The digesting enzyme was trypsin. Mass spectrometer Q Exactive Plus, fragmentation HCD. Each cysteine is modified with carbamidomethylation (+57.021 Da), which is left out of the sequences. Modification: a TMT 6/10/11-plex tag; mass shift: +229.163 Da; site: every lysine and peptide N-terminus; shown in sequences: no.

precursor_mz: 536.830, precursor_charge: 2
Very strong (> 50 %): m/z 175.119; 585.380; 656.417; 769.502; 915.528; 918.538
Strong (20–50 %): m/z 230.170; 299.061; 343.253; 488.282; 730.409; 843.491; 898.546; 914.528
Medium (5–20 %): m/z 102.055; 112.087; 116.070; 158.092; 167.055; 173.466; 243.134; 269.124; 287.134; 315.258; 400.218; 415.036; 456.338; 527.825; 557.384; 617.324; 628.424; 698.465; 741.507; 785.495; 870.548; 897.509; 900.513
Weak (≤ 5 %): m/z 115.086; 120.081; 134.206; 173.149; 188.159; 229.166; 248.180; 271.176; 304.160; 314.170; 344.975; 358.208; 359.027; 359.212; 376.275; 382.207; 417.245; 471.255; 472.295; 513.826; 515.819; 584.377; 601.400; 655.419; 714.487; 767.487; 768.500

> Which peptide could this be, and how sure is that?
LLEALER
Match confidence: near certain

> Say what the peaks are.
102.055 imm. E, 112.087 imm. R-NH3, 158.092 y1-NH3, 175.119 y1, 230.170 whole tag, 243.134 int LE, 287.134 y2-NH3, 304.160 y2, 314.170 int LEA, 315.258 a1, 343.253 b1, 400.218 y3-NH3, 417.245 y3, 456.338 b2, 471.255 y4-NH3, 488.282 y4, 527.825 parent-H2O^2+, 557.384 a3, 585.380 b3, 617.324 y5, 628.424 a4, 656.417 b4, 730.409 y6, 741.507 a5, 769.502 b5, 870.548 a6, 898.546 b6

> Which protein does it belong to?
Uncharacterized protein (CTHT_0034160, G0S647, Chaetomium thermophilum), residues 392 to 398; the same sequence is also encoded elsewhere (other genes: 1).

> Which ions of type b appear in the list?
b1, b2, b3, b4, b5 and b6.

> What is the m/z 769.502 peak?
Assignment for m/z 769.502: b5, i.e. the first 5 residues (LLEAL), charge 1+.

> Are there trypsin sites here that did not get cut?
It has none.